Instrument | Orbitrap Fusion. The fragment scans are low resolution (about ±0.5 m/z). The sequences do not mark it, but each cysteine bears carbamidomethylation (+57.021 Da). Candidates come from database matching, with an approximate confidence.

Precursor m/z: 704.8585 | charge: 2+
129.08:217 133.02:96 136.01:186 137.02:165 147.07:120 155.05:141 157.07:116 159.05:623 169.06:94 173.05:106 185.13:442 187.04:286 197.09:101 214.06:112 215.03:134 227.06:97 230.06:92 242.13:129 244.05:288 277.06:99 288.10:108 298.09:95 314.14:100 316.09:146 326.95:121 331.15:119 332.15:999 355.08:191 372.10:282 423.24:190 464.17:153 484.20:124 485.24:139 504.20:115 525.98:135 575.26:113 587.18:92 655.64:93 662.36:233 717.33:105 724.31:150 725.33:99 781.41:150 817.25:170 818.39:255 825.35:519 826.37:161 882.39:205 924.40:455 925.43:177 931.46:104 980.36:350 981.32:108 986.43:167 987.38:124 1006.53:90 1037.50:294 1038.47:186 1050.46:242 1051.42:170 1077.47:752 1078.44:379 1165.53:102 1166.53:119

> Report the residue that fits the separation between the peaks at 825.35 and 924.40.
Subtraction gives 99.05, which matches the residue mass of valine (V) (99.07).

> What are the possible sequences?
DQQLVYSAGVYR(+10)
Estimated probability: 99%
Other candidates: nothing close

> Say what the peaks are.
imm(Y) 136.01 | y1 185.13 | b2-NH3 227.06 | b2 244.05 | y2-NH3 331.15 | y6 2+ 332.15 | b3-NH3 355.08 | b3 372.10 | b4 485.24 | y4 504.20 | y5 575.26 | y6 662.36 | b7-NH3 817.25 | y7 825.35 | y7 isotope 826.37 | y8 924.40 | y8 isotope 925.43 | y9 1037.50 | y9 isotope 1038.47 | y10 1165.53

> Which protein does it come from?
Anaphase-promoting complex subunit 2 (ANAPC2, Q9UJX6), residues 805 to 816.

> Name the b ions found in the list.
b2, b3 and b4.

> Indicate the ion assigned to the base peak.
The signal at m/z 332.15 is annotated y6 2+: the last 6 residues (SAGVYR), charge 2+.

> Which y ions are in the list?
y1, y4, y5, y6, y7, y8, y9 and y10.